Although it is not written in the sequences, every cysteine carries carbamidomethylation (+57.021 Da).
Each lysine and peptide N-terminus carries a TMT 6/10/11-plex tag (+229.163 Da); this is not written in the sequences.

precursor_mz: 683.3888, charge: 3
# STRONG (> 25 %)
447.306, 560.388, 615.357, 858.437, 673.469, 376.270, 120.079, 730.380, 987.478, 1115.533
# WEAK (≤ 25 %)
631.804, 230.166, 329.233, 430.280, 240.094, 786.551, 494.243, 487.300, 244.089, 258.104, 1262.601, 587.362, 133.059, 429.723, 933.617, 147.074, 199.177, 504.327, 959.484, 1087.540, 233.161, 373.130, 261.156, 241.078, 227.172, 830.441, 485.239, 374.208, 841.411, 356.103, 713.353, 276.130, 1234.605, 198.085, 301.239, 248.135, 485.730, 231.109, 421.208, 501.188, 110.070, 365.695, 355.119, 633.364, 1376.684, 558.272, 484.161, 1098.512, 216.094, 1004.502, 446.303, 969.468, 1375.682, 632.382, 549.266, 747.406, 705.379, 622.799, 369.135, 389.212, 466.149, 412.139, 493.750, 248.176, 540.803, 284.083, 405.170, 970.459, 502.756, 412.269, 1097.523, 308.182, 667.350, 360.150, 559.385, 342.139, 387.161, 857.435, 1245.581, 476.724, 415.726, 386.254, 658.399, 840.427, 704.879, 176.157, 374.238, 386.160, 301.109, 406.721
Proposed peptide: VTGQN(deam)QEQFLLLAK (99%)
Chemical formula: C87[13C]8H156N20[15N]2O27; Calculated monoisotopic mass: 2047.1719 Da; Precursor error: -13.3 ppm; Share of listed intensity explained: 83%; Bond coverage: 13 of 13; Observed mass: 2047.145 Da; Order taken from the database: none
Assigned peaks:
| m/z | ion |
|---|---|
| 447.31 | y2 |
| 560.39 | y3 |
| 615.36 | b4 |
| 858.44 | b6 |
| 673.47 | y4 |
| 376.27 | y1 |
| 120.08 | immonium F |
| 730.38 | b5 |
| 987.48 | b7 |
| 1115.53 | b8 |
| 230.17 | tag ion |
| 329.23 | b1 |
| 430.28 | b2 |
| 240.09 | internal-QE-H2O |
| 786.55 | y5 |
| 487.30 | b3 |
| 244.09 | internal-QN(deam) |
| 258.10 | internal-QE |
| 1262.60 | b9 |
| 587.36 | a4 |
| 933.62 | y6 |
| 199.18 | internal-LL-CO |
| 959.48 | a7 |
| 1087.54 | a8 |
| 233.16 | internal-FL-CO |
| 373.13 | internal-N(deam)QE |
| 261.16 | internal-FL |
| 227.17 | internal-LL |
| 830.44 | a6 |
| 841.41 | b6-NH3 |
| 713.35 | b5-NH3 |
| 276.13 | internal-QF |
| 1234.61 | a9 |
| 301.24 | a1 |
| 248.14 | internal-QF-CO |
| 501.19 | internal-QN(deam)QE |
| 355.12 | internal-N(deam)QE-H2O |
| 1376.68 | b10 isotope |
| 1098.51 | b8-NH3 |
| 216.09 | internal-QN(deam)-CO |
| 969.47 | b7-H2O |
| 1375.68 | b10 |
| 389.21 | internal-QFL |
| 405.17 | internal-EQF |
| 970.46 | b7-NH3 |
| 412.27 | b2-H2O |
| 1097.52 | b8-H2O |
| 387.16 | internal-EQF-H2O |
| 1245.58 | b9-NH3 |
| 840.43 | b6-H2O |
| 374.24 | internal-FLL |
| 386.16 | internal-QEQ |
| 301.11 | internal-GQN(deam) |

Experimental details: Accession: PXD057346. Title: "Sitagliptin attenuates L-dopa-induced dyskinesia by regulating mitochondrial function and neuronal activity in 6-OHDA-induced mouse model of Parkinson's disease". Organism: Mus musculus. Sample conditions: run type: fraction series; material: striatum; mixed conditions: vehicle + L-dopa and sitagliptin + L-dopa; fraction: fraction 07. The protease here was trypsin. The instrument was Orbitrap Exploris 240, and the fragmentation method was HCD.